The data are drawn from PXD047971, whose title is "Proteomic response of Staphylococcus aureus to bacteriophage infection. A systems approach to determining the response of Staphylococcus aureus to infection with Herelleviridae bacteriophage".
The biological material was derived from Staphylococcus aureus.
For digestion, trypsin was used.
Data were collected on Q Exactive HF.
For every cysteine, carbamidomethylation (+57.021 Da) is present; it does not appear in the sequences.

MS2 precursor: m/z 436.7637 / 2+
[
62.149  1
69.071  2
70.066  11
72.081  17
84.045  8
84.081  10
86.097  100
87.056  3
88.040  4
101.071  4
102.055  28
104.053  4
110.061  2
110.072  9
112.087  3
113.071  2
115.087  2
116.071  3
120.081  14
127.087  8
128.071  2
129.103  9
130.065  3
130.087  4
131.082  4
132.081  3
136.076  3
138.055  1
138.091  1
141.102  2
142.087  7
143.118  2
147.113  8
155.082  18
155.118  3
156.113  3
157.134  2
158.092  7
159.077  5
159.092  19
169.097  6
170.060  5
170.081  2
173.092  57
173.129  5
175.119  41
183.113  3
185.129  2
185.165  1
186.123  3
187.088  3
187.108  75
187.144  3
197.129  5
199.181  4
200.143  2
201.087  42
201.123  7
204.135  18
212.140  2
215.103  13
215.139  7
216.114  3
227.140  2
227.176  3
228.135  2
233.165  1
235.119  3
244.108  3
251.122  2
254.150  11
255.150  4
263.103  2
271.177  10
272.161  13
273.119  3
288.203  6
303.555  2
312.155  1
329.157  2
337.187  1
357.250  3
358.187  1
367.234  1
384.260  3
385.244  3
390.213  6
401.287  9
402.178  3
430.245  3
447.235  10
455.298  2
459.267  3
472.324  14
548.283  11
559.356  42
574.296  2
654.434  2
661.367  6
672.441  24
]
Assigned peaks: 175.119 (y1) | 288.203 (y2) | 401.287 (y3) | 472.324 (y4) | 559.356 (y5) | 672.441 (y6) | 201.087 (b2) | 158.092 (y1-NH3) | 271.177 (y2-NH3) | 384.260 (y3-NH3) | 455.298 (y4-NH3) | 654.434 (y6-H2O) | 173.092 (a2) | 131.082 (internal-SA-CO) | 157.134 (internal-AL-CO) | 159.077 (internal-SA) | 173.129 (internal-LS-CO) | 183.113 (internal-LS-H2O) | 185.129 (internal-AL) | 199.181 (internal-LI-CO) | 201.123 (internal-LS) | 227.176 (internal-LI) | 254.150 (internal-LSA-H2O) | 272.161 (internal-LSA) | 385.244 (internal-LSAL) | 84.045 (immonium E-H2O) | 86.097 (immonium L/I) | 102.055 (immonium E) | 112.087 (immonium R-NH3)
Match: AELSALIR
Assignment confidence: secure, 99%
Modified residues: none
Molecular formula: C38H69N11O12
Monoisotopic mass: 871.5127 Da
Cleavages seen: 6 of 7
Species: Staphylococcus aureus
Neutral mass: 871.513 Da